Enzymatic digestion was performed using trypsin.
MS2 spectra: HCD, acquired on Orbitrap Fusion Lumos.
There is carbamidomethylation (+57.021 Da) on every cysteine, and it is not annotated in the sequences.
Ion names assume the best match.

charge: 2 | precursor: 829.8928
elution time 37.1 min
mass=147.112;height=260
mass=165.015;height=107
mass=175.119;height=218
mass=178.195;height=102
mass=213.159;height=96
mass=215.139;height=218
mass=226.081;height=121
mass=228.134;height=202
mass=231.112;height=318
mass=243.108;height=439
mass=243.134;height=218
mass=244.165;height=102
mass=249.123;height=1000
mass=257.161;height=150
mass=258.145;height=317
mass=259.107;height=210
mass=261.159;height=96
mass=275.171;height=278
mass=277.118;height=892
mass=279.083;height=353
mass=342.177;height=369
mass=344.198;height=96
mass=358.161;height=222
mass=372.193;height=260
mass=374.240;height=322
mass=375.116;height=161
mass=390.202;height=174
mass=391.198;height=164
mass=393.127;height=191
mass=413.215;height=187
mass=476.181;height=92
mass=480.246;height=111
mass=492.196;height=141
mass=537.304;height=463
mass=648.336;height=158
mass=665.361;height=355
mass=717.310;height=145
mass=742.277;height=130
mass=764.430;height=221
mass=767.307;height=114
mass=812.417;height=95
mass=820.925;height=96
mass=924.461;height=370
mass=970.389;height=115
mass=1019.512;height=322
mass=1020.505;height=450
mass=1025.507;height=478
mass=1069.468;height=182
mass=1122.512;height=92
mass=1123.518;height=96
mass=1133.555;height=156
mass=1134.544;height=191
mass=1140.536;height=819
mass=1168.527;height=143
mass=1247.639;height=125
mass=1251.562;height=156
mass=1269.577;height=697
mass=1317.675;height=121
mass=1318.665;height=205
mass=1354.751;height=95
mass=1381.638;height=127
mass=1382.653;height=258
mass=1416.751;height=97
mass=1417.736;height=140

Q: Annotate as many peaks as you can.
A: y1 147.11, int LE-CO 215.14, int VQ 228.13, int LE 243.13, a2 249.12, y2-H2O 257.16, y2-NH3 258.15, b2-H2O 259.11, int FL 261.16, y2 275.17, b2 277.12, int LED 358.16, b3-H2O 372.19, y3 374.24, b3 390.20, int VQY 391.20, int DTCV 476.18, y4 537.30, y5-NH3 648.34, y5 665.36, b6-H2O 717.31, y6 764.43, y7 924.46, y8 1025.51, y9-NH3 1123.52, y9 1140.54, y10-H2O 1251.56, y10 1269.58, y11 1382.65

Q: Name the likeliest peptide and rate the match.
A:
* EFLEDTCVQYVQK [99%]

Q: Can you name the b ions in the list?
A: b2 and b3.

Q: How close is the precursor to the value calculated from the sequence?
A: +3.2 ppm, based on a calculated m/z of 829.8902.

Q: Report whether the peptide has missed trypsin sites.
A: It has none.